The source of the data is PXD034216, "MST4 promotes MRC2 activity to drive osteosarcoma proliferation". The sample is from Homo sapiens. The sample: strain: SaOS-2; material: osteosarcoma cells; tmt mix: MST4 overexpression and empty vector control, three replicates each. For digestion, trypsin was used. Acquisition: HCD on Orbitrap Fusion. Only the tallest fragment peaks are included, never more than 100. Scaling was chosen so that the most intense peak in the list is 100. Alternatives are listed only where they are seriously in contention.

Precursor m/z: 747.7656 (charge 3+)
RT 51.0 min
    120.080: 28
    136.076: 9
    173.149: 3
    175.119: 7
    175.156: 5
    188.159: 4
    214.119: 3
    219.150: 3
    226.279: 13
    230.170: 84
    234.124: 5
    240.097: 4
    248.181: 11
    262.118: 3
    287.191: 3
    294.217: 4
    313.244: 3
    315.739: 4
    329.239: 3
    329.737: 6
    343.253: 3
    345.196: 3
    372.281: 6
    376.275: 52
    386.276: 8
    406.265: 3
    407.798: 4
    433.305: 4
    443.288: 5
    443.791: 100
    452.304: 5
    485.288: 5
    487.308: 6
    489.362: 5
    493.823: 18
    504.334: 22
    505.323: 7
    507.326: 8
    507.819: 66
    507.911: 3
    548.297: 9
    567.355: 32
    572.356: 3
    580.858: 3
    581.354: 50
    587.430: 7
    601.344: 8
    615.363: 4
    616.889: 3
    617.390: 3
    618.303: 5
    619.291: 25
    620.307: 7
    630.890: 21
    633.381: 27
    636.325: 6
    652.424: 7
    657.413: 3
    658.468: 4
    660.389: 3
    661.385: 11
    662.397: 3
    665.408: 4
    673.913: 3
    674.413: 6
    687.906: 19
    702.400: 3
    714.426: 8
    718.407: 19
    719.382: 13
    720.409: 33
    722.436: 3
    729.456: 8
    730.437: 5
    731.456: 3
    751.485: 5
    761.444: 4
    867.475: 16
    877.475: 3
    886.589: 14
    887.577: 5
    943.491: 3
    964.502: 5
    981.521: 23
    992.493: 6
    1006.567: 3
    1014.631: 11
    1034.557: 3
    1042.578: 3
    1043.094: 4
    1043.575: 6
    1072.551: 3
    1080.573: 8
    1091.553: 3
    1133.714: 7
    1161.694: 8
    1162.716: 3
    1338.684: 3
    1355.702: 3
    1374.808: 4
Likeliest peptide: (+229.16)-K(+229.16)ALDQFVNFSEQK(+229.16) - 99%
Modifications: a TMT 6/10/11-plex tag on the N-terminus, a TMT 6/10/11-plex tag on K1 and a TMT 6/10/11-plex tag on K13; Molecular formula: C94[13C]12H168N21[15N]3O28; Theoretical neutral mass: 2240.2774 Da; Precursor error: -1.1 ppm; Explained intensity: 62%; Protein: Structural maintenance of chromosomes protein 3 (SMC3, Q9UQE7); Protein's organism: Homo sapiens; Observed mass: 2240.275 Da
Fragment matches: F immonium = 120.080, internal VN = 214.119, whole tag = 230.170, internal NF-CO = 234.124, internal NF = 262.118, b(1)++ = 294.217, b(2)++ = 329.737, y(1)+ = 376.275, b(3)++ = 386.276, b(4)++ = 443.791, y(2)-NH3+ = 487.308, y(2)+ = 504.334, b(5)++ = 507.819, b(6)-H2O++ = 572.356, b(6)++ = 581.354, b(1)+ = 587.430, y(3)-H2O+ = 615.363, b(7)++ = 630.890, y(3)+ = 633.381, b(2)+ = 658.468, b(8)++ = 687.906, y(4)-H2O+ = 702.400, y(4)+ = 720.409, b(9)++ = 761.444, y(5)+ = 867.475, b(4)+ = 886.589, y(6)-NH3+ = 964.502, y(6)+ = 981.521, b(5)+ = 1014.631, y(7)+ = 1080.573, b(6)+ = 1161.694, y(9)-NH3+ = 1338.684, y(9)+ = 1355.702, b(8)+ = 1374.808